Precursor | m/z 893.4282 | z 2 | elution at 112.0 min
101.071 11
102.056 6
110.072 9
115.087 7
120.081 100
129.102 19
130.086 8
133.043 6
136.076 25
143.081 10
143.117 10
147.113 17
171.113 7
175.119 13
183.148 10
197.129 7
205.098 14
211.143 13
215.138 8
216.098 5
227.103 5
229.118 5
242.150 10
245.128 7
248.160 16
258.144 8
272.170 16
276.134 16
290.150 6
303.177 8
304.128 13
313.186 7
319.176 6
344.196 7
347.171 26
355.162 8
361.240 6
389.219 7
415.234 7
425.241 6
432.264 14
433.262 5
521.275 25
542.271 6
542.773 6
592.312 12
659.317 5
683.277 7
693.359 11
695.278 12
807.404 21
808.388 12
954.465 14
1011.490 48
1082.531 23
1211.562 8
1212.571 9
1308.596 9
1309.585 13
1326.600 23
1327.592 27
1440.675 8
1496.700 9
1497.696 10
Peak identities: 102.056 (imm(E)) | 115.087 (a2) | 120.081 (imm(F)) | 129.102 (y1-H2O) | 130.086 (y1-NH3) | 133.043 (imm(C(cam))) | 143.081 (b2) | 143.117 (int GL-CO) | 147.113 (y1) | 171.113 (int GL) | 197.129 (int LT-H2O) | 205.098 (int FG) | 215.138 (int LT) | 216.098 (int NT) | 229.118 (int LS[+27.9949]) | 248.160 (y2) | 276.134 (int AFG) | 290.150 (b3) | 319.176 (a4) | 347.171 (b4) | 361.240 (y3) | 389.219 (int AFGL) | 521.275 (y4) | 592.312 (y5) | 693.359 (y6) | 807.404 (y7) | 954.465 (y8) | 1011.490 (y9) | 1082.531 (y10) | 1211.562 (y11) | 1212.571 (y11 isotope) | 1308.596 (y12-H2O) | 1309.585 (y12-NH3) | 1326.600 (y12) | 1496.700 (y14) | 1497.696 (y14 isotope)
Rank 1: AAFGLS[+27.9949]EAGFNTAC[+57.0215]LTK
Estimated probability: 90%
Theoretical neutral mass: 1784.8403 Da
From protein: Succinate dehydrogenase [ubiquinone] flavoprotein subunit, mitochondrial (Sdha, Q8K2B3)
Organism: Mus musculus
Precursor neutral mass: 1784.842 Da
Residues the ladder does not order: none

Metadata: Organism: Mus musculus. The sample: genotype: wild type; material: heart; extract: integral membrane fraction (carbonate-extracted); time: adult. Proteins were cut into peptides with trypsin.